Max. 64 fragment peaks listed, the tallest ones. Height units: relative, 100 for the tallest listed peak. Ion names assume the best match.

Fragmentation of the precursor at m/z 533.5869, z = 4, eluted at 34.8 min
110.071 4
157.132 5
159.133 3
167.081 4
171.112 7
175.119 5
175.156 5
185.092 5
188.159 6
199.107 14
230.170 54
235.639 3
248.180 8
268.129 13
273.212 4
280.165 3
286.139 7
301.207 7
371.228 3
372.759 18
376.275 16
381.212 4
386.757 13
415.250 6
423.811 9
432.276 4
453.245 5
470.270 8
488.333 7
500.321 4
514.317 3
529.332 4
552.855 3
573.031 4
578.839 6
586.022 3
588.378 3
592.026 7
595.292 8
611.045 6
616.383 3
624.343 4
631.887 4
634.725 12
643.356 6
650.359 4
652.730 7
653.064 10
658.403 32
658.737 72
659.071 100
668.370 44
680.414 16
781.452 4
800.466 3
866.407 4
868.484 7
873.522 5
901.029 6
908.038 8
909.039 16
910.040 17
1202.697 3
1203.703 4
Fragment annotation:
cleaved tag	230.17
a1	273.21
b1	301.21
y1	376.28
b3++	386.76
b2	415.25
y3++	423.81
y4++	488.33
b6++	514.32
precursor-NH3++++	529.33
y5++	552.86
y9+++	573.03
b7++	578.84
b10+++	586.02
y6++	588.38
y10+++	611.05
y7++	631.89
b8++	643.36
y8++	680.41
Peptide call: (tmt)-ANK(tmt)PSAEELK(tmt)K(tmt) - 99%
Modifications: a TMT 6/10/11-plex tag on the N-terminus, a TMT 6/10/11-plex tag on K3, a TMT 6/10/11-plex tag on K10 and a TMT 6/10/11-plex tag on K11; Chemical formula: C84[13C]16H171N19[15N]4O26; Monoisotopic mass: 2130.3184 Da; Intensity explained: 25%; Bonds covered: 9 of 10; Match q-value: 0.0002

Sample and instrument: Digestion: trypsin.